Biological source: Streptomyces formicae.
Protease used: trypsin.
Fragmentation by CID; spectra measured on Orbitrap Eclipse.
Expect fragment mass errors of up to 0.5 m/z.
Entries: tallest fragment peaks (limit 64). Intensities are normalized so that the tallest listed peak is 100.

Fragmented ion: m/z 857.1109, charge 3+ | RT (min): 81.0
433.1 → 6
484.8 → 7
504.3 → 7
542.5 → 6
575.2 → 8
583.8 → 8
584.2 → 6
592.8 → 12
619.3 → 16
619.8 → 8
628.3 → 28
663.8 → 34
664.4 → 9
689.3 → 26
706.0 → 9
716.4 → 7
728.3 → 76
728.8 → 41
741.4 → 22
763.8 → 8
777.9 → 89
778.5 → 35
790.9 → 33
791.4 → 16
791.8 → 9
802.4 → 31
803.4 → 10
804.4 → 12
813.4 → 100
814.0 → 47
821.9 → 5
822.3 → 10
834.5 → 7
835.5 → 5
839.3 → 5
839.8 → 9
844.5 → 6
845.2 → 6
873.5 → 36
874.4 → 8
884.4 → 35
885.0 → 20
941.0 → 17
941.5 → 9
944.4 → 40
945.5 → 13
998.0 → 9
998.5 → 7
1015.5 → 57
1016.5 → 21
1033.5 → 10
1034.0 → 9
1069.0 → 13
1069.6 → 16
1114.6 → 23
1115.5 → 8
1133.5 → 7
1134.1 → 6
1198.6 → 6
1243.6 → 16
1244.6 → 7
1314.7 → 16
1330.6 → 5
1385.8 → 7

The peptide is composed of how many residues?
It has 22 residues.

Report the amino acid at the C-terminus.
Arginine, R.

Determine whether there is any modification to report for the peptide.
Modified: yes (a TMTpro tag on the N-terminus).

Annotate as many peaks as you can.
813.4 b(13)^2, 777.9 b(12)^2, 728.3 b(11)^2, 1015.5 y(10), 944.4 y(9), 873.5 y(8), 884.4 b(15)^2, 663.8 b(10)^2, 802.4 y(7), 628.3 b(9)^2, 689.3 y(6), 1114.6 y(11), 1016.5 y(10) 13C, 941.0 b(16)^2, 1243.6 y(12), 1314.7 y(13), 945.5 y(9) 13C, 1069.0 b(19)^2, 804.4 b(13)-H2O^2, 592.8 b(8)^2, 803.4 y(7) 13C, 1033.5 b(18)^2, 998.0 b(17)^2, 874.4 y(8) 13C, 575.2 y(5), 1115.5 y(11) 13C, 1385.8 y(14), 716.4 b(4), 504.3 y(4), 1244.6 y(12) 13C, 484.8 b(6)^2, 1133.5 b(20)^2, 542.5 b(7)^2, 433.1 y(3)

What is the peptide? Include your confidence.
[TMTpro]-IAVQHDDTAAEVAAAINAAEER (99%)

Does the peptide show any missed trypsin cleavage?
None.

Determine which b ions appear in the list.
b4, b6, b7, b8, b9, b10, b11, b12, b13, b15, b16, b17, b18, b19 and b20.